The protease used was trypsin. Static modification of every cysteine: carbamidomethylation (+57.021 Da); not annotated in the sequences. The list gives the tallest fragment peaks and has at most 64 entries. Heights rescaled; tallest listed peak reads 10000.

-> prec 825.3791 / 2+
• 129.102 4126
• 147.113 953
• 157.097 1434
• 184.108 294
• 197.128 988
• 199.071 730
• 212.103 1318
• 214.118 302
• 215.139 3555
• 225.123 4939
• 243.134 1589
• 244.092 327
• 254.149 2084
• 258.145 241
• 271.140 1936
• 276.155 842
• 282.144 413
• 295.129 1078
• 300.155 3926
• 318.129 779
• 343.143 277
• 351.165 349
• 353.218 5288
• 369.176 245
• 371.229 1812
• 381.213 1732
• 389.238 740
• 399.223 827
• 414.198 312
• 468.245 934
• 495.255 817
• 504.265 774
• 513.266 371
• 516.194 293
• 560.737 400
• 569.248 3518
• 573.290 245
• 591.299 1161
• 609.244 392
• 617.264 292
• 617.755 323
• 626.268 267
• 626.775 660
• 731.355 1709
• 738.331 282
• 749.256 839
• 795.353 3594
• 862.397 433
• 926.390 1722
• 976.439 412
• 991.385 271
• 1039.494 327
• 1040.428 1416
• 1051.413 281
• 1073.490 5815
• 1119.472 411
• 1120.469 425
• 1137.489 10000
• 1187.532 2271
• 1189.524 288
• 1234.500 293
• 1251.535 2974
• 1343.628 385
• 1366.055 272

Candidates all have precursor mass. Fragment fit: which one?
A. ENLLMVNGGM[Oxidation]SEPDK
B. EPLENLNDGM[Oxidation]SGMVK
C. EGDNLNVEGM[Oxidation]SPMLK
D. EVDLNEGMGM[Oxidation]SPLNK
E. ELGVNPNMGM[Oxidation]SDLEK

E fits best. Series b and y, matched ions: 2 for A, 1 for B, 1 for C, 1 for D and 17 for E.

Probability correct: 99%
Assigned peaks: 129.102 y1-18, 147.113 y1, 157.097 internal GV, 184.108 internal NP-28, 212.103 internal NP, 214.118 internal VN, 215.139 a2, 225.123 b2-18, 243.134 b2, 258.145 y2-18, 271.140 internal GVN, 276.155 y2, 282.144 b3-18, 300.155 b3, 343.143 internal PNM, 371.229 y3-18, 381.213 b4-18, 389.238 y3, 399.223 b4, 495.255 b5-18, 504.265 y4, 513.266 b5, 560.737 y10-17^2, 569.248 y10^2, 573.290 y5-18, 591.299 y5, 617.264 y11-18^2, 617.755 y11-17^2, 626.268 y11^2, 731.355 y7-64, 738.331 y6, 795.353 y7, 862.397 y8-64, 926.390 y8, 976.439 y9-64, 1040.428 y9, 1073.490 y10-64, 1119.472 y10-18, 1120.469 y10-17, 1137.489 y10, 1187.532 y11-64, 1234.500 y11-17, 1251.535 y11, 1343.628 y13-64